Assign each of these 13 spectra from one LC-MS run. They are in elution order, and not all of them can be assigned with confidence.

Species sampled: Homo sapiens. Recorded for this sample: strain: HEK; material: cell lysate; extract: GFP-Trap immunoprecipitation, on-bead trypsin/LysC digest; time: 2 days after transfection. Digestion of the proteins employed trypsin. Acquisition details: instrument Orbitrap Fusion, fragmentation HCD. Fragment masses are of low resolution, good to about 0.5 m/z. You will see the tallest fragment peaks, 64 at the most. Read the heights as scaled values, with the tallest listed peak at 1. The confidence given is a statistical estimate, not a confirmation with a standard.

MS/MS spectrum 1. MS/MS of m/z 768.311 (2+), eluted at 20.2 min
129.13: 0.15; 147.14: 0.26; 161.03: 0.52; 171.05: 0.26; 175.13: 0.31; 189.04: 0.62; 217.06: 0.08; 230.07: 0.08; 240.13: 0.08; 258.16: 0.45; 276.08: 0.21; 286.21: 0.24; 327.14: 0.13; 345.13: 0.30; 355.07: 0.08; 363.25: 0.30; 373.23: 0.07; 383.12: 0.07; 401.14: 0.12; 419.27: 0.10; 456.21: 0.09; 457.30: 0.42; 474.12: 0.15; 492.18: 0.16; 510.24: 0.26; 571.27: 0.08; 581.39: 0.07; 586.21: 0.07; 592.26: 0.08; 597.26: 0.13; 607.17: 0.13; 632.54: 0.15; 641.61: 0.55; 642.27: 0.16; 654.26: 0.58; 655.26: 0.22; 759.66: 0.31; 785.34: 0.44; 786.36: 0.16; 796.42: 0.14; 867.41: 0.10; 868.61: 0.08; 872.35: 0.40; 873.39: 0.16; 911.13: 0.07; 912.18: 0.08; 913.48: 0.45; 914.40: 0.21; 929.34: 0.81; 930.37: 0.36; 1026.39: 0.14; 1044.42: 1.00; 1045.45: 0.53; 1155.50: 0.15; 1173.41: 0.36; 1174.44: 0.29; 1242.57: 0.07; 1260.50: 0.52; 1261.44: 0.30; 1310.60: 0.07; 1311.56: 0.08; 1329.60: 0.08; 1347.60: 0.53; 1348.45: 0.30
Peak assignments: nothing assigned
Plausible peptides: none found

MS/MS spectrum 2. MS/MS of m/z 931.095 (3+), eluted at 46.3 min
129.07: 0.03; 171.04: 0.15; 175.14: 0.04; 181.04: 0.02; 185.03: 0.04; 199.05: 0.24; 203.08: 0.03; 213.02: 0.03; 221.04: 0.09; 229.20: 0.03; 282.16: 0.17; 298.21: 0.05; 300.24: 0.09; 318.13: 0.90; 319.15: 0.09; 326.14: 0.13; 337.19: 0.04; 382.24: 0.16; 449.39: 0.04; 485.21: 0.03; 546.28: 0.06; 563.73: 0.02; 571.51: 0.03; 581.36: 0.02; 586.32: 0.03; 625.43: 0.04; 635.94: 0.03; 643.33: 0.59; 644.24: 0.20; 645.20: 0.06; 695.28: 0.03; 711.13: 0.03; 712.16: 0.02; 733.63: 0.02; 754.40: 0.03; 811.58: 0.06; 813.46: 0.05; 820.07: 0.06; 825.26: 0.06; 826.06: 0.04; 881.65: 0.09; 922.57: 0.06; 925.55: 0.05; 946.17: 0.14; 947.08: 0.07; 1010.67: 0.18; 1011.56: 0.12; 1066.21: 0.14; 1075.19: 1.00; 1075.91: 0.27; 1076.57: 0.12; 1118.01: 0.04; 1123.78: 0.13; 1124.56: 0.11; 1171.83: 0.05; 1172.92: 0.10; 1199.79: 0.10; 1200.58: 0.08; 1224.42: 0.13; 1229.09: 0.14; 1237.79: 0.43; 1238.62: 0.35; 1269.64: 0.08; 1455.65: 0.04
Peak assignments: b(22)^2 at 1075.19, y(3) at 318.13, y(6) at 643.33, b(25)^2 at 1237.79, y(6)+i at 644.24, b(21)^2 at 1010.67, b(4) at 382.24, b(22)-18^2 at 1066.21, b(20)^2 at 946.17, b(23)^2 at 1123.78, y(3)-18 at 300.24, y(2) at 221.04, b(14) at 1269.64, y(5) at 546.28, b(16) at 1455.65, y(4) at 449.39, y(2)-18 at 203.08, y(7)-18 at 754.40
Plausible peptides:
* KGPVPAATNGCTGDAN[+0.9840]GHLQEEPPMPTT	leaning
* KGPVPAATN[+0.9840]GCTGDANGHLQEEPPMPTT	doubtful
Source protein: Inositol-3-phosphate synthase 1 (ISYNA1, Q9NPH2)

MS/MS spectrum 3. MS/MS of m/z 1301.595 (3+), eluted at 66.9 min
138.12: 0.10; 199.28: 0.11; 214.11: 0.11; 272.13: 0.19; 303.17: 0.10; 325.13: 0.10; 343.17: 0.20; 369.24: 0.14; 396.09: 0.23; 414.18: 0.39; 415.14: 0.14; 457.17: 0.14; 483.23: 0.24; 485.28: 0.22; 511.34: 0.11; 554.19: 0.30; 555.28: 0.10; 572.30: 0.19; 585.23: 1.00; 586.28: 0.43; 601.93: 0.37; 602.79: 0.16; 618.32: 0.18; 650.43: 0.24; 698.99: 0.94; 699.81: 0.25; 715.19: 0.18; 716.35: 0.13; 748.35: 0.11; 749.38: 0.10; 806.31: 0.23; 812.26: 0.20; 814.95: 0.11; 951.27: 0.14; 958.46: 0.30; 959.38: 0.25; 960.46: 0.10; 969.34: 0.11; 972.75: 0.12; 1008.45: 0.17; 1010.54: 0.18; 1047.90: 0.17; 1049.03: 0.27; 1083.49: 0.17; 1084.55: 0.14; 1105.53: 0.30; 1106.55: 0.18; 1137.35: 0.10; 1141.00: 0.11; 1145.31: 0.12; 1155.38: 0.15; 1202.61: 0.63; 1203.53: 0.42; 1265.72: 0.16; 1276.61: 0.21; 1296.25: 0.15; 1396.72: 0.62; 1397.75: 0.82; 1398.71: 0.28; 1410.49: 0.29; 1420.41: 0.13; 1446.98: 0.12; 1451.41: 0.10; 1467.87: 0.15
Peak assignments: y(5) at 585.23, y(12)^2 at 698.99, y(10) at 1202.61, y(12) at 1396.72, y(5)+i at 586.28, y(10)+i at 1203.53, b(5) at 414.18, y(10)^2 at 601.93, y(9) at 1105.53, b(7)-18 at 554.19, y(11)^2 at 650.43, b(9) at 806.31, b(6) at 485.28, y(22)^2 at 1276.61, b(4) at 343.17, b(7) at 572.30, b(3) at 272.13, y(9)+i at 1106.55, b(20)^2 at 1047.90, y(8) at 1008.45, b(11) at 1083.49, y(26)^2 at 1467.87, b(11)+i at 1084.55, b(5)+i at 415.14, y(6) at 748.35, b(10) at 969.34, b(4)-18 at 325.13, b(7)-18+i at 555.28
Plausible peptides:
* AAEAAASAYYNPGNPHN(+0.98)VYMPTSQPPPPPYYPPEDK	tentative
* AAEAAASAYYNPGNPHNVYMPTSQ(+0.98)PPPPPYYPPEDK	doubtful
* AAEAAASAYYNPGN(+0.98)PHNVYMPTSQPPPPPYYPPEDK	doubtful

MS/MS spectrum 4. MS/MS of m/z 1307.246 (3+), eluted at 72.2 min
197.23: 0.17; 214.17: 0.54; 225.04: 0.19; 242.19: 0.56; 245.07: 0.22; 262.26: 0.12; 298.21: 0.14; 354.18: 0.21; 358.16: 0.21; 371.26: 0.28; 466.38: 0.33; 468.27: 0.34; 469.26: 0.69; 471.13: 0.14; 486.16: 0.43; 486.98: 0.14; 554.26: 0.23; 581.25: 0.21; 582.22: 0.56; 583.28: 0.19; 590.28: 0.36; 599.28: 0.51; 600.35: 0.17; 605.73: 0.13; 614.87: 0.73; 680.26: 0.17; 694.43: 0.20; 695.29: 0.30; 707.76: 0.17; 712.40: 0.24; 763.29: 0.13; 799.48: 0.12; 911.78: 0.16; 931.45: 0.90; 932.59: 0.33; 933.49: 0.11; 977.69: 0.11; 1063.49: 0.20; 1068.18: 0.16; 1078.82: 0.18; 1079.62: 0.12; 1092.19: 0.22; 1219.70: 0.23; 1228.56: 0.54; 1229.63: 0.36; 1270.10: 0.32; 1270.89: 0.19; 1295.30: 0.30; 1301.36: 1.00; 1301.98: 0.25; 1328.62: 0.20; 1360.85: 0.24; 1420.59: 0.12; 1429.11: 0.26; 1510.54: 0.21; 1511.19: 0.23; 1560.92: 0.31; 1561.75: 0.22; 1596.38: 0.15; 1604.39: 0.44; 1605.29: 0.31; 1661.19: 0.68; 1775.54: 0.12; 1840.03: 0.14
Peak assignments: y(8) at 931.45, y(11)^2 at 614.87, y(32)^2 at 1661.19, b(2) at 242.19, b(5)-17 at 582.22, y(11) at 1228.56, a(2) at 214.17, b(5) at 599.28, y(31)^2 at 1604.39, b(4) at 486.16, y(11)+i at 1229.63, y(5) at 590.28, b(4)-18 at 468.27, y(8)^2 at 466.38, y(8)+i at 932.59, y(25)^2 at 1270.10, y(30)^2 at 1560.92, b(6)-17 at 695.29, b(3) at 371.26, b(6) at 712.40, y(2)-17 at 245.07, y(22)^2 at 1092.19, b(3)-17 at 354.18, b(5)-18 at 581.25, y(29)^2 at 1510.54, b(6)-18 at 694.43, b(9) or y(21)^2 at 1063.49, b(2)-17 at 225.04, b(5)-17+i at 583.28, y(13)^2 at 707.76, b(5)+i at 600.35, b(4)+i at 486.98, y(2) at 262.26, b(7) at 799.48
Plausible peptides:
* QLEDILSTYCVDNNQGGPGEDGAQGEPAEPEDAEKSR via the M+1 peak	doubtful
* QLEDILSTYCVDNN[+0.9840]QGGPGEDGAQGEPAEPEDAEKSR	doubtful
* QLEDILSTYCVDN[+0.9840]NQGGPGEDGAQGEPAEPEDAEKSR	doubtful
* QLEDILSTYCVDNNQ[+0.9840]GGPGEDGAQGEPAEPEDAEKSR	doubtful

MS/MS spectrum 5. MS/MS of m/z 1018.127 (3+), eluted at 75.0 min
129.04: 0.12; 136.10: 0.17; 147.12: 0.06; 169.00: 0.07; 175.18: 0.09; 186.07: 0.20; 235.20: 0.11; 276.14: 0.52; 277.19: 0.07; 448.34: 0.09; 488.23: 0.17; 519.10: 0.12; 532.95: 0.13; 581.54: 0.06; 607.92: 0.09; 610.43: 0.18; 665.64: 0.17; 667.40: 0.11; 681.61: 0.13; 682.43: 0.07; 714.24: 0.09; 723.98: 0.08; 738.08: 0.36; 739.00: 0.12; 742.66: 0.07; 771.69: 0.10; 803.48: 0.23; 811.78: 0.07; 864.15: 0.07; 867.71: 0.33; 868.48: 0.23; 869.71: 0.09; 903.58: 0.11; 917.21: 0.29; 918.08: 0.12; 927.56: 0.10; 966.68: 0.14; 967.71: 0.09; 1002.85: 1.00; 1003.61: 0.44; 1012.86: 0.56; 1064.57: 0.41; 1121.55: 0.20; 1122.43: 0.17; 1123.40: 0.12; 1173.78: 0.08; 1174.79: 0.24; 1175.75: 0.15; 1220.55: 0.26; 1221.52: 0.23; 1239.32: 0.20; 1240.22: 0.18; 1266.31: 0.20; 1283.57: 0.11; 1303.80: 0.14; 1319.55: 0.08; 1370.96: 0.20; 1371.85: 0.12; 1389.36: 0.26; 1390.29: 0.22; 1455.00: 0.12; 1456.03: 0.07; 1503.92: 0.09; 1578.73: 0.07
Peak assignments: y(2) at 276.14, b(12)^2 at 738.08, b(14)^2 at 867.71, b(15)^2 at 917.21, b(24)^2 at 1389.36, y(11) at 1220.55, y(20)^2 at 1174.79, b(13)^2 at 803.48, y(11)+i at 1221.52, b(2) at 186.07, y(10) at 1121.55, y(21)^2 at 1239.32, y(10)+i at 1122.43, b(16)^2 at 966.68, b(11)^2 at 681.61, b(10)^2 at 607.92, y(1) at 175.18, b(4) at 448.34, y(12) at 1319.55, b(2)-17 at 169.00, y(14) at 1578.73
Plausible peptides:
* ANFDKESERHFIMQVVCEATQCP[+15.9949]D[-18.0106]TR	doubtful

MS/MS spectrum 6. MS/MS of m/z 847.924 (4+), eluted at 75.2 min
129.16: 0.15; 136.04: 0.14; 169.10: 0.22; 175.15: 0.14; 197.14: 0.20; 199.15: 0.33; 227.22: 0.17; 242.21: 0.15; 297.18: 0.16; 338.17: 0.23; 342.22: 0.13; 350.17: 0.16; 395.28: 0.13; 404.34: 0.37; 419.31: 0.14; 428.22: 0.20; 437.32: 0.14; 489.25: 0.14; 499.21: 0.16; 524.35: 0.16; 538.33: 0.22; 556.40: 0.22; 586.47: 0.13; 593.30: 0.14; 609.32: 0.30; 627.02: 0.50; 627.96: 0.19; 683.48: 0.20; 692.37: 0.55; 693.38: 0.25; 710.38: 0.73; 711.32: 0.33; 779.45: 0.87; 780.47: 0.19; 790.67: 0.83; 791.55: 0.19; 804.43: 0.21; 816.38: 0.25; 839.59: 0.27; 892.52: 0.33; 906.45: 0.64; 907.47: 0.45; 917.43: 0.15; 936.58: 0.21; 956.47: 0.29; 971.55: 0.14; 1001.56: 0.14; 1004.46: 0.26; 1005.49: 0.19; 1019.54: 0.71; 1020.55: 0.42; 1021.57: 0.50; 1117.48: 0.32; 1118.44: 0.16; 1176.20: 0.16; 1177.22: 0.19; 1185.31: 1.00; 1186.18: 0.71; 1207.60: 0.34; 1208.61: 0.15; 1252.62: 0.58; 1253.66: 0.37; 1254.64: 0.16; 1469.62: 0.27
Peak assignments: y(24)^2 at 1185.31, y(24)^3 at 790.67, b(7) at 710.38, b(10) at 1019.54, b(9) at 906.45, y(12) at 1252.62, b(7)-18 at 692.37, y(12)^2 at 627.02, b(10)+i at 1020.55, y(12)+i at 1253.66, b(8)^2 at 404.34, b(25)-18^2 at 1207.60, b(7)+i at 711.32, b(23)^2 at 1117.48, y(9) at 956.47, b(7)-18+i at 693.38, y(5)-18 at 538.33, y(5) at 556.40, y(13)^2 at 683.48, a(2) at 197.14, y(24)-18^2 at 1176.20, b(5) at 524.35, y(1)-18 at 129.16, y(19)^2 at 971.55, b(6)-18 at 593.30, y(4) at 419.31, b(10)-18 at 1001.56, b(4) at 395.28
Plausible peptides:
* SHGLESVPVLPGSGEAGVSFDLPAQADTLHSANK via the M+1 peak	leaning
* SHGLESVPVLPGSGEAGVSFDLPAQ(+0.98)ADTLHSANK	doubtful

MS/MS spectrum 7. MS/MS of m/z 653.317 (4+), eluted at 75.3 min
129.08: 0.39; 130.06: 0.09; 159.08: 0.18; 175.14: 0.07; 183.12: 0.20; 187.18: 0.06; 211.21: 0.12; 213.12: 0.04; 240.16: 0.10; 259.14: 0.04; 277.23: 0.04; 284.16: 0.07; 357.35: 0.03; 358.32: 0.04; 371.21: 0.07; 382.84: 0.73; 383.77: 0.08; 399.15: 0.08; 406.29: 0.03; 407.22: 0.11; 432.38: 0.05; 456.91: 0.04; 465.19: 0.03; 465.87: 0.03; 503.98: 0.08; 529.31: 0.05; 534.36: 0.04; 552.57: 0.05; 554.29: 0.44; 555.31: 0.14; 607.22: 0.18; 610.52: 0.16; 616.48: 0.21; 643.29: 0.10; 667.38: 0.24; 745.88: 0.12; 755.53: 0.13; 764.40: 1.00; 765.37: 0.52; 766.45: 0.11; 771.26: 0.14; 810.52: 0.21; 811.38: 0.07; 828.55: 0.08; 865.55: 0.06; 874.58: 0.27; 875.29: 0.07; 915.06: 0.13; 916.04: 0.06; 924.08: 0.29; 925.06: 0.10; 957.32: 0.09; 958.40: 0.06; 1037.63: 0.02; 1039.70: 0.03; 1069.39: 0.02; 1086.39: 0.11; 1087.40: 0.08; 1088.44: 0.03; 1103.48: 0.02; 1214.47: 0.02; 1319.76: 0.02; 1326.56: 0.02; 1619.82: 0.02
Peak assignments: y(6) at 764.40, y(6)^2 at 382.84, y(6)+i at 765.37, y(4) at 554.29, b(15)^2 at 924.08, b(14)^2 at 874.58, y(5) at 667.38, b(15)^3 at 616.48, b(13)^2 at 810.52, imm W at 159.08, b(7) at 771.26, y(4)+i at 555.31, b(15)-18^2 at 915.06, b(12)^2 at 745.88, y(3) at 407.22, b(9) at 1086.39, b(6) at 643.29, b(8) at 957.32, b(9)+i at 1087.40, b(4) at 399.15, a(4) at 371.21, b(8)+i at 958.40, b(14)-18^2 at 865.55, y(7)^2 at 432.38, y(2)-17 at 259.14, b(9)-17 at 1069.39, b(11)-17 at 1326.56, b(10) at 1214.47, b(13) at 1619.82
Plausible peptides:
* GGFHEDQWEKEFEKVPLFMSR(+14.02)	leaning

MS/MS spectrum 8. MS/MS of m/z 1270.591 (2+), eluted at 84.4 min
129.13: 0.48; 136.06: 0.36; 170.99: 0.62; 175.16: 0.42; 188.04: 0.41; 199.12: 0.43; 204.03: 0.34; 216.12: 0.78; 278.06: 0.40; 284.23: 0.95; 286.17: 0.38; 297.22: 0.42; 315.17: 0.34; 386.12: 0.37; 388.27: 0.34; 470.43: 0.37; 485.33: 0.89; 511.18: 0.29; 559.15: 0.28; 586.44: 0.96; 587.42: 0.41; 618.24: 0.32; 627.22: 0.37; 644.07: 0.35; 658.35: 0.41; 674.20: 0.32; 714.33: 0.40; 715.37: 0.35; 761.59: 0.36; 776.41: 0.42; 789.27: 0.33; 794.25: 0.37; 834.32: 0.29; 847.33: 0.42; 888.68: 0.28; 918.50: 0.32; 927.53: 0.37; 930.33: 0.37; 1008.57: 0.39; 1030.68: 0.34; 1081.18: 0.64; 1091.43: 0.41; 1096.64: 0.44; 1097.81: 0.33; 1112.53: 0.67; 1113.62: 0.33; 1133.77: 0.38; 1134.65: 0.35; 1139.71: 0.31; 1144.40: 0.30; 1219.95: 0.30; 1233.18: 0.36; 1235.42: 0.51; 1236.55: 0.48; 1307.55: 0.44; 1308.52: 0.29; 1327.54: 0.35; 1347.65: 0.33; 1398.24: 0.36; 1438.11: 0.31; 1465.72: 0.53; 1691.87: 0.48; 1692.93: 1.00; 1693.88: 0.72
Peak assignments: nothing assigned
Plausible peptides: no reliable match

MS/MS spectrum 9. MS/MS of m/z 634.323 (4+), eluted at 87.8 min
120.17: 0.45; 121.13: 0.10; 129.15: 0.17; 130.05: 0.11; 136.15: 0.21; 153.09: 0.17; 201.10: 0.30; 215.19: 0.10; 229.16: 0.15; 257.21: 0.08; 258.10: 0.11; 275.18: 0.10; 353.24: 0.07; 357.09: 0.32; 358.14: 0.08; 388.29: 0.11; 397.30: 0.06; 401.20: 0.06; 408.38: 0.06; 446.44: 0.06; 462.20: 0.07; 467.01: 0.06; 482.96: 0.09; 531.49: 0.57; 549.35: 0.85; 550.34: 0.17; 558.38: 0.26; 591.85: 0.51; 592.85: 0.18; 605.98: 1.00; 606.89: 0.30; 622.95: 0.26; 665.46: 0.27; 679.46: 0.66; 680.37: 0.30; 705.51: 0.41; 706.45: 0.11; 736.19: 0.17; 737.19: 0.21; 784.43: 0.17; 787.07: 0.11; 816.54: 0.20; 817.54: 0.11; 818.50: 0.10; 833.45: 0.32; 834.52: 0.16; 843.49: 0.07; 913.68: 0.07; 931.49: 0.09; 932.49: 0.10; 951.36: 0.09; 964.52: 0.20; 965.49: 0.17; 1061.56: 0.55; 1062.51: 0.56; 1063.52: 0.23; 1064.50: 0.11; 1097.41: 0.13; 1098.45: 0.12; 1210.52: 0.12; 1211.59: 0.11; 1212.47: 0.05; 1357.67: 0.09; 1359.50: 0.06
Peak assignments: y(18)^3 at 679.46, y(9)^2 at 531.49, y(9) at 1061.56, imm F at 120.17, y(6) at 705.51, b(3) at 357.09, y(7) at 833.45, y(5) at 558.38, b(14)^2 at 737.19, y(8) at 964.52, y(7)-17 at 816.54, y(7)+i at 834.52, y(7)-17+i at 817.54, y(6)+i at 706.45, y(2)-17 at 258.10, y(3) at 388.29, y(2) at 275.18, y(8)^2 at 482.96, y(2)-18 at 257.21, b(3)+i at 358.14, y(6)^2 at 353.24, b(13) at 1359.50
Plausible peptides:
* KVEAAHCAACDLFIPMQFGIIQK via the M+1 peak	leaning
* KVEAAHCAACDLFIPMQ[+0.9840]FGIIQK	doubtful
Source protein: A-kinase anchor protein 8-like (AKAP8L, Q9ULX6)

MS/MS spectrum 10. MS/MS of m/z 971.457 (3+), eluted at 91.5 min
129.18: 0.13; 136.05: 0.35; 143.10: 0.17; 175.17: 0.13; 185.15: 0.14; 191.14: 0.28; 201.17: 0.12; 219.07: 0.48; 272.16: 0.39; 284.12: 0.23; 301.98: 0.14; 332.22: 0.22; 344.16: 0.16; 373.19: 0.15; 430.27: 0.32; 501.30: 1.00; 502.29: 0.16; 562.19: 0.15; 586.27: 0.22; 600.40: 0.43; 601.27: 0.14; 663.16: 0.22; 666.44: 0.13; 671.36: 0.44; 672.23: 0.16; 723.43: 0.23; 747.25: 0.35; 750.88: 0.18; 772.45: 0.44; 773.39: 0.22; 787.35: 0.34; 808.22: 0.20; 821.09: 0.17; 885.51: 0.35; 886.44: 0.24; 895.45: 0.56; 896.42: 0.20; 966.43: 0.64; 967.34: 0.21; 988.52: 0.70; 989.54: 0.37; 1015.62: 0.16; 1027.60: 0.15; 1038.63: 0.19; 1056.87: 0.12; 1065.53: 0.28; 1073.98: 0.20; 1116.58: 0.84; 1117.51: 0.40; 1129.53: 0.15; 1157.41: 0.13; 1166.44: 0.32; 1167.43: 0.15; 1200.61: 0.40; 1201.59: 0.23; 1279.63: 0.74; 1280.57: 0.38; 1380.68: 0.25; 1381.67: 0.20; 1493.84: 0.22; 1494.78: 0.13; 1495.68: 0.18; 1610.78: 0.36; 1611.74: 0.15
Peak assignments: y(5) at 501.30, y(11) at 1116.58, y(12) at 1279.63, y(10) at 988.52, y(7) at 671.36, y(8) at 772.45, y(6) at 600.40, y(11)+i at 1117.51, y(2) at 272.16, y(12)+i at 1280.57, y(10)+i at 989.54, y(15) at 1610.78, y(9) at 885.51, imm Y at 136.05, y(4) at 430.27, y(13) at 1380.68, y(9)+i at 886.44, y(8)+i at 773.39, y(13)+i at 1381.67, y(14) at 1495.68, y(5)+i at 502.29, y(7)+i at 672.23, y(3) at 373.19, y(15)+i at 1611.74, y(6)+i at 601.27, y(1) at 175.17
Plausible peptides:
* GDPDDAARRSM[+15.9949]IDDTYQCLTAVAGTPR via the M+1 peak	fairly confident
Source protein: Neurochondrin (NCDN, Q9UBB6)

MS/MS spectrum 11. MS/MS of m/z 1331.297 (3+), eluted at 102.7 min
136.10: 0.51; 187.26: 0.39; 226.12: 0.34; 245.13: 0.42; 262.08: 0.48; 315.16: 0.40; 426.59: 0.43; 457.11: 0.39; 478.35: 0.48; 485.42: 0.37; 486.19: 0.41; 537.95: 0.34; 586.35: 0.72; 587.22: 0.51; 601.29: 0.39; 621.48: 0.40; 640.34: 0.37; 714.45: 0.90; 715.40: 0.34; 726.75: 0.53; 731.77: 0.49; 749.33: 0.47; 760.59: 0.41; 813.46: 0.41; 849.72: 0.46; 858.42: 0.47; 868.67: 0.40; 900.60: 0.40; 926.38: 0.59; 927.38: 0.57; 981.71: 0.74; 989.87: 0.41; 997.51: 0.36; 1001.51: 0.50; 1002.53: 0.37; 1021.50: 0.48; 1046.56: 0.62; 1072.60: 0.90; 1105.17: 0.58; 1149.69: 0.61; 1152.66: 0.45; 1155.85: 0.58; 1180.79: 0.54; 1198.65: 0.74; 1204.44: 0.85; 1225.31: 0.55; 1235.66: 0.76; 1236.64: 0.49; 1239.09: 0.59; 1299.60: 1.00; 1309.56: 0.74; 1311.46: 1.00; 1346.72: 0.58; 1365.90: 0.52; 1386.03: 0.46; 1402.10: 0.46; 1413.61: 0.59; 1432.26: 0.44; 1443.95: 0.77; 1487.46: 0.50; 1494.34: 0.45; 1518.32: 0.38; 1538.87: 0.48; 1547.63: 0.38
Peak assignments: b(11) at 1311.46, y(10) at 1072.60, y(11) at 1235.66, b(16)^2 at 981.71, b(7) at 926.38, imm Y at 136.10, y(9) at 1001.51, y(11)+i at 1236.64, y(2) at 262.08, b(14)^2 at 858.42, y(8) at 900.60, y(9)+i at 1002.53, b(8) at 997.51
Plausible peptides:
* RFHNQQDAENAFQEFVESQSTDFYATGINQLISR via the M+1 peak	fairly confident
Calculated monoisotopic mass: 3989.8569 Da | Backbone bonds with an ion: 10 of 33 | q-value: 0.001 | Source protein: Histone-lysine N-methyltransferase SETMAR (SETMAR, Q53H47)

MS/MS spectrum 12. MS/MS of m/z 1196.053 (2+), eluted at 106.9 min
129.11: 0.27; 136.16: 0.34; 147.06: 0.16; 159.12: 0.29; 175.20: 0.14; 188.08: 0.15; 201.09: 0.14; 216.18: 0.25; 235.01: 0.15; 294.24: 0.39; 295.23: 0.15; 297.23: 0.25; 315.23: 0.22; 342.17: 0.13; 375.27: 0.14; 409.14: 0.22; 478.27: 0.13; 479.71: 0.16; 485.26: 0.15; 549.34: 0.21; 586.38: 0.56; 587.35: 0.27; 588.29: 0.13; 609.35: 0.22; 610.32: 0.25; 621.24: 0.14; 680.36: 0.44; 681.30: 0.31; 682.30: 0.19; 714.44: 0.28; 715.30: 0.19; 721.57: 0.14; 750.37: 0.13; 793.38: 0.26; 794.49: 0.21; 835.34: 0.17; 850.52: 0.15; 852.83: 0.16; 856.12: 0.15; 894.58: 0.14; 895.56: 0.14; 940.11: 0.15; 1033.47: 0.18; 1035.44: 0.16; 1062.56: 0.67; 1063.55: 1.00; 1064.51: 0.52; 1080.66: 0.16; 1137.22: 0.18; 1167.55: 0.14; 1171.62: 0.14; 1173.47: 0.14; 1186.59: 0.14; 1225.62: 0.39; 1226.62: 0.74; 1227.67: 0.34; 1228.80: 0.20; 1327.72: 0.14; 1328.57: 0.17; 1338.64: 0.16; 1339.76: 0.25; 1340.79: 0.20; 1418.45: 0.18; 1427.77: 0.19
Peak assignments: y(10) at 1062.56, y(6) at 680.36, y(11) at 1225.62, y(2) at 294.24, imm Y at 136.16, imm W at 159.12, y(1)-18 at 129.11, y(7) at 793.38, y(3) at 409.14, y(5) at 609.35, b(12) at 1328.57, y(1) at 147.06, y(12) at 1338.64, b(4) at 375.27, y(8) at 894.58, y(13)^2 at 721.57, precursor-18^2 at 1186.59
Plausible peptides:
* CSAIWSEDGCIYPATIASIDFK via the M+1 peak	fairly confident
Source protein: Survival motor neuron protein (SMN1, Q16637)

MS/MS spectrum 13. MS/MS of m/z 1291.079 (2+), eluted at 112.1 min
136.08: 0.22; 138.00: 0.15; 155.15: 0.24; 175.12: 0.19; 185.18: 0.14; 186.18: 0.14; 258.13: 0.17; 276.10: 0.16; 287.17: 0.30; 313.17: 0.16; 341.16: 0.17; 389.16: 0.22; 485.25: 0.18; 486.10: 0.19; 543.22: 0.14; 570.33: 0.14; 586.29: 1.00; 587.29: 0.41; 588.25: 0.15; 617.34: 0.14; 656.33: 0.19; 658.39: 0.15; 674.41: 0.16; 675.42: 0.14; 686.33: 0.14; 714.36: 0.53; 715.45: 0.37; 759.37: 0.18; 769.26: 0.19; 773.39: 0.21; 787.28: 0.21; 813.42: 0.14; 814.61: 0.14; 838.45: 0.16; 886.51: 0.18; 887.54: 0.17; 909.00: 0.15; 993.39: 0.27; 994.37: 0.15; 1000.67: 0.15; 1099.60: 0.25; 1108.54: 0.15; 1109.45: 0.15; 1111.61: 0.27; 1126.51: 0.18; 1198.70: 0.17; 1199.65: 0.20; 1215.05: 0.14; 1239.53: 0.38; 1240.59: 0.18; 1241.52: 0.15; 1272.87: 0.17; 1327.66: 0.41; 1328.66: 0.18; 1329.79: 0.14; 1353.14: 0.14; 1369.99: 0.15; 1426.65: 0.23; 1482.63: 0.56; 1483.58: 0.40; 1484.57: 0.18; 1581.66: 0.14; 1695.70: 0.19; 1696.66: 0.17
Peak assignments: y(13) at 1482.63, y(13)+i at 1483.58, y(11) at 1239.53, b(11) at 1099.60, b(4) at 389.16, b(8) at 787.28, b(7)-18 at 656.33, y(15) at 1695.70, y(11)+i at 1240.59, b(9) at 886.51, a(8) at 759.37, y(15)+i at 1696.66, b(3) at 258.13, b(7) at 674.41, b(10) at 1000.67, b(6) at 617.34, y(14) at 1581.66
Plausible peptides:
* LSGMLDGLVNVGWM[+15.9949]D[-18.0106]CATQDNLCK	doubtful
* LSGMLDGLVNVGWM[+15.9949]DCATQD[-18.0106]NLCK	doubtful
* LSGMLDGLVNVGWM[+15.9949]DCAT[-18.0106]QDNLCK	doubtful